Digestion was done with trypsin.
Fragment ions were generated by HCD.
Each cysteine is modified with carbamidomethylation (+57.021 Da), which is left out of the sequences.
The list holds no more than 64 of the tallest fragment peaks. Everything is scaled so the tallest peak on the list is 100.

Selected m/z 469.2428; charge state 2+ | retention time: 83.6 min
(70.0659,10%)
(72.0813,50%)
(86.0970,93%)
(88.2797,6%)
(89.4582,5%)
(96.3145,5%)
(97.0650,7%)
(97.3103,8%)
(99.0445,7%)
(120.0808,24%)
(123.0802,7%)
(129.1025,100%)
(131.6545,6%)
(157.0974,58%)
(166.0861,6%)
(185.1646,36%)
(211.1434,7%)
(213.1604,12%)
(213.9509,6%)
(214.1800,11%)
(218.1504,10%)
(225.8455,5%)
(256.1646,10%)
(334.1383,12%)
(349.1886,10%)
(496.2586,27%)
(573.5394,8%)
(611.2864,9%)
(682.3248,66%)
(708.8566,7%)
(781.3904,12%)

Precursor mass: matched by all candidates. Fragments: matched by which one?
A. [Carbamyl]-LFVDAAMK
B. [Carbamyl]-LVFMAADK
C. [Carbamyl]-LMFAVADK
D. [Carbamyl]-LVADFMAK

Option D.

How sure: very strong, 99%
Matched peaks: 72.0813 -> immonium V, 86.0970 -> immonium L/I, 120.0808 -> immonium F, 129.1025 -> a1, 157.0974 -> b1, 218.1504 -> y2, 256.1646 -> b2, 334.1383 -> internal ADF, 349.1886 -> y3, 496.2586 -> y4, 611.2864 -> y5, 682.3248 -> y6, 781.3904 -> y7